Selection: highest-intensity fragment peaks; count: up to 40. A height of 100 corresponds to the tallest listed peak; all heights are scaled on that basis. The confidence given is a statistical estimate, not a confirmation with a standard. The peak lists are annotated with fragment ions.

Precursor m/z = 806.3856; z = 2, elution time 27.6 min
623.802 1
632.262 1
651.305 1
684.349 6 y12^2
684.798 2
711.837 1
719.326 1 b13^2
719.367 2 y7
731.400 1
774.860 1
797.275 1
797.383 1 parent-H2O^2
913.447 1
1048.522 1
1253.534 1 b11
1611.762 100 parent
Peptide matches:
- EDLTYRDTSGDIAR 90%
Elemental formula: C66H106N20O27 | Theoretical neutral mass: 1610.7536 Da | Precursor error: +1.9 ppm | Intensity explained: 90% | Bond coverage: 4 of 13 | Protein match: SusC-like TonB-dependent receptor (Fjoh_4671, A5FAV4) | Residues: 305-318 | Organism: Flavobacterium johnsoniae | Neutral mass: 1610.757 Da | Order not fixed by the main ion series: E1-D2, L3-D7, T8-D11, I12-A13

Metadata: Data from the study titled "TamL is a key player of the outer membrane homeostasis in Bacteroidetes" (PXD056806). Sample source (organism): Flavobacterium johnsoniae. The sample: medium: CYE medium. Digestion of the proteins employed trypsin. Which instrument? timsTOF Pro.